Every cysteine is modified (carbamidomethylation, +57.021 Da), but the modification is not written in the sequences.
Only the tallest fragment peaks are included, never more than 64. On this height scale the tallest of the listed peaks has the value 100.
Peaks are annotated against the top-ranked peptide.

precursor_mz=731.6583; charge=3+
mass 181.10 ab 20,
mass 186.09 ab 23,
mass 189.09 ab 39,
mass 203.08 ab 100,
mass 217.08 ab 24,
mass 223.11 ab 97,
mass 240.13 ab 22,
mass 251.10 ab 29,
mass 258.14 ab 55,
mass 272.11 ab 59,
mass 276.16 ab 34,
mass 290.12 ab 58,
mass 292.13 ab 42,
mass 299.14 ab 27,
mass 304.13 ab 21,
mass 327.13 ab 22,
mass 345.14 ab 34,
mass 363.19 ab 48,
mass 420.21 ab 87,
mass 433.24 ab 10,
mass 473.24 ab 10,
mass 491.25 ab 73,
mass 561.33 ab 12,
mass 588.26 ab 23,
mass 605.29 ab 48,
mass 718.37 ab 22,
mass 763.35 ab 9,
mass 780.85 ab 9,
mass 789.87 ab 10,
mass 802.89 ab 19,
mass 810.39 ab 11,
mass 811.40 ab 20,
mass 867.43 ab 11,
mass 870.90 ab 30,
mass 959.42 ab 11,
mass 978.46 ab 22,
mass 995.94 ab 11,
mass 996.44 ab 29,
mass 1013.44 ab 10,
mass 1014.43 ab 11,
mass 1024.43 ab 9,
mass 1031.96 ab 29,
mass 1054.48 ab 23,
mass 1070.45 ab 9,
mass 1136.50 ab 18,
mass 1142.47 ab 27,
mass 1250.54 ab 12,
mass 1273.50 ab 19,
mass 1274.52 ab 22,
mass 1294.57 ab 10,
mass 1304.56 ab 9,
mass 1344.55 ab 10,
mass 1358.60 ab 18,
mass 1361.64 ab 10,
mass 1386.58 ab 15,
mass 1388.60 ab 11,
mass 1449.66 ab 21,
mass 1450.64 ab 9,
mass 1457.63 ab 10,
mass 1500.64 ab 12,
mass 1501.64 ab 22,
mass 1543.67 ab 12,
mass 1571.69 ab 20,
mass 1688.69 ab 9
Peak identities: y(2) +EK 276.16, y(3) +S 363.19, y(4) +G 420.21, y(5) +A 491.25, y(6) +N 605.29, y(7) +L 718.37, y(9) +EM 978.46, y(13) 1449.66, y(15)²⁺ +YQ 870.90, y(17)²⁺ +SY 995.94, b(2) +MA 203.08, b(3) +S 290.12, b(11) 1344.55, y(2)-H2O 258.14, y(5)-H2O 473.24, y(6)-NH3 588.26, y(14)-NH3²⁺ 780.85, b(3)-H2O 272.11, internal NA 186.09, internal SE-CO 189.09, internal SE 217.08, internal SY-CO 223.11, internal SY 251.10, internal YQ 292.13, internal YY-CO 299.14, internal YY 327.13, internal AGSE 345.14
Putative peptide: MASYYQAERDEMLNAGSEK
Reliability: 0.99
Error: +0.8 ppm | Protein: Translation elongation factor 1-beta (LMXM_36_1430, E9ASR3) | Location: 47-65 | Protein's organism: Leishmania mexicana

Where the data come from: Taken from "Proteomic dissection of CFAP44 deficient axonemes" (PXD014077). In terms of species, the sample is from Leishmania mexicana MHOM/GT/2001/U1103. Recorded for this sample: strain: MHOM/GT/2001/U1103 Cas9 T7; material: flagellar skeletons (axonemes) of promastigotes; genotype: parental (Cas9 T7); extract: detergent- and salt-insoluble flagellar skeleton fraction. Digestion protease: trypsin. Recorded with HCD fragmentation (instrument: Q Exactive).